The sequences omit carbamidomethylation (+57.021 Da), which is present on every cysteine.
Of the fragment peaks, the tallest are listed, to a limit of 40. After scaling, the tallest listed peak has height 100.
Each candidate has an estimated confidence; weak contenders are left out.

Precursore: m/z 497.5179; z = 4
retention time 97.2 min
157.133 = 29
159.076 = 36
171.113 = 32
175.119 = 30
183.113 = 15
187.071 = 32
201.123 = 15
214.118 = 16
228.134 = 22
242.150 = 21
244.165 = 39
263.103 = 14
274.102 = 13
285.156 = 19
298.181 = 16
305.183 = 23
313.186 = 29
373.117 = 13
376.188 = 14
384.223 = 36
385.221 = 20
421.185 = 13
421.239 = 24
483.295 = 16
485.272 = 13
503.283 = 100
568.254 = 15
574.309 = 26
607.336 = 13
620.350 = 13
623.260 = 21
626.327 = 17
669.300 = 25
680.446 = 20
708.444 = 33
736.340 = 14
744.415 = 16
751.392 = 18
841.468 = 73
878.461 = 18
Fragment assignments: 305.183 y3 +TGK; 503.283 y5 +PT; 878.461 y8 +EFV; 171.113 b2 +AV; 242.150 b3 +A; 313.186 b4 +A; 384.223 b5 +A; 483.295 b6 +V; 485.272 y5-H2O; 214.118 internal-AAA; 285.156 internal-NAV; 376.188 internal-VEF
Ranking:
1. AVAAAVLGDGNAVEFVPTTGK, 0.90
Modified residues: none | Molecular formula: C88H143N23O29 | Calculated monoisotopic mass: 1986.0422 Da | Error: +0.1 ppm | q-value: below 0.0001 | From protein: Glutamate/glutamine/aspartate/asparagine ABC transporter, periplasmic substrate-binding protein (SPO0519, Q5LW24) | Precursor neutral mass: 1986.042 Da

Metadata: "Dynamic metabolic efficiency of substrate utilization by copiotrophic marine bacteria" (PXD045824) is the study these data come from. Organisms in this study: Alteromonas macleodii and Ruegeria pomeroyi DSS-3. The peptides result from digestion with trypsin. Mass spectrometer used: Orbitrap Fusion.